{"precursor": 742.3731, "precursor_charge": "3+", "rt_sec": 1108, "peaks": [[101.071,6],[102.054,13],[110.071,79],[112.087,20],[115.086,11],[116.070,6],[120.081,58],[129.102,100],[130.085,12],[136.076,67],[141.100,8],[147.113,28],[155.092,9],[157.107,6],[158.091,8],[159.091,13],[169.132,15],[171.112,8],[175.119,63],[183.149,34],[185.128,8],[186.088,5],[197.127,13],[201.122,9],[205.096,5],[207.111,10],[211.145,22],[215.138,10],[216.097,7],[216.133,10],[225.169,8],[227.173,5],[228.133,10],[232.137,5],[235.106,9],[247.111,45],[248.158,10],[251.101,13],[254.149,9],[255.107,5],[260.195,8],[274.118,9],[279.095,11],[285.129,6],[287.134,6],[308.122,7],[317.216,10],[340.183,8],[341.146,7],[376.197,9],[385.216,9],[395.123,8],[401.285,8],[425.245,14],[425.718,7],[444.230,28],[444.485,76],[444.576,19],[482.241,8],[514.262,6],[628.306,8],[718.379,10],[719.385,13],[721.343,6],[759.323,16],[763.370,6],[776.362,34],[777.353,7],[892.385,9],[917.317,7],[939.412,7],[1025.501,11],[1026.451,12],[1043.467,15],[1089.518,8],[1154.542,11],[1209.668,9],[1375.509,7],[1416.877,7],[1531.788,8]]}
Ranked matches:
- RIDEFDYSKPLEGQTAKPM (confidence 80%)
Precursor neutral mass: 2224.097 Da
Marked peaks: 101.071: Q immonium, 102.054: E immonium, 112.087: R-NH3 immonium, 120.081: F immonium, 136.076: Y immonium, 247.111: y2, 287.134: internal GQT, 385.216: b3, 514.262: b4, 759.323: b6-NH3, 776.362: b6, 939.412: b7, 1026.451: b8, 1154.542: b9

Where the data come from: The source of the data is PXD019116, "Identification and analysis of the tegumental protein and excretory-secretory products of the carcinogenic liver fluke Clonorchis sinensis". Species in the dataset: Rattus norvegicus and Clonorchis sinensis. Proteome characterisation of adult Clonorchis sinensis liver flukes, a carcinogenic parasite, to find excretory-secretory products, tegument proteins and outer surface proteins. Three fractions were each analysed once: 6-h culture supernatant, sequentially extracted tegument, and surface-biotinylated proteins purified by streptavidin. Experimental condition: time: adult stage. Proteins were cut into peptides with trypsin. Spectra were acquired on LTQ Orbitrap Elite.